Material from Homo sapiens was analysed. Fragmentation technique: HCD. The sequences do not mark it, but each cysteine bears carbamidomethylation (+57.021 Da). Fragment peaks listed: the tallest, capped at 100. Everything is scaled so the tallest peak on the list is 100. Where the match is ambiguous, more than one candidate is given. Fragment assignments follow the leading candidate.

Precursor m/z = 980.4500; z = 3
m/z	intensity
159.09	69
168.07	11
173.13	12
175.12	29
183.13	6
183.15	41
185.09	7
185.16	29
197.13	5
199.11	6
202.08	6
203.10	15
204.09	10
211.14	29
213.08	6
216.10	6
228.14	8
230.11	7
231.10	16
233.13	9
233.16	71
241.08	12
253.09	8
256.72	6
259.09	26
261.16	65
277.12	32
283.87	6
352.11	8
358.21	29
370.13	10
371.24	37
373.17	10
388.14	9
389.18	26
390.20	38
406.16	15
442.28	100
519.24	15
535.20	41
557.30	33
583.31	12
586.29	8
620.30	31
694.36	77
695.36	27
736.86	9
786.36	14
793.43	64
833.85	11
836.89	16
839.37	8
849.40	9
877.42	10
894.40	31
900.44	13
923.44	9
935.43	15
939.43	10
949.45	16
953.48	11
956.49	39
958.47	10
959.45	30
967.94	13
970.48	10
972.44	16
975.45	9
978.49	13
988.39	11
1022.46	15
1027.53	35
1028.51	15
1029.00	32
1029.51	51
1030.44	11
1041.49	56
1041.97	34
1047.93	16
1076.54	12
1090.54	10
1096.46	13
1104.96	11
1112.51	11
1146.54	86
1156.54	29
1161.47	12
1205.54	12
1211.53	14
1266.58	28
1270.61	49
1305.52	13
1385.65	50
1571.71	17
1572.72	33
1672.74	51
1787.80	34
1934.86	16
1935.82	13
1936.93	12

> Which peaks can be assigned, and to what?
175.12 y1; 371.24 y3; 442.28 y4; 557.30 y5; 694.36 y6; 793.43 y7; 956.49 y8; 1027.53 y9; 1270.61 y11; 1385.65 y12; 1571.71 y13; 786.36 y13++; 1672.74 y14; 836.89 y14++; 1787.80 y15; 894.40 y15++; 1934.86 y16; 967.94 y16++; 1146.54 y19++; 261.16 b2; 390.20 b3; 519.24 b4; 1266.58 y21-H2O++; 233.16 a2; 183.15 int PI-CO; 197.13 int PV; 211.14 int PI; 231.10 int EE-CO; 241.08 int EE-H2O; 253.09 int HD; 259.09 int EE; 277.12 int FE; 358.21 int PIF; 388.14 int EEE; 406.16 int FEE; 535.20 int FEEE; 159.09 immonium W

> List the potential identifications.
  IFEEEPIFFDTWDNEAYVHDAPVR (prob. 90%)

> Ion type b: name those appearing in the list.
b2, b3 and b4.

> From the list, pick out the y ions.
y1, y3, y4, y5, y6, y7, y8, y9, y11, y12, y13, y14, y15, y16 and y19.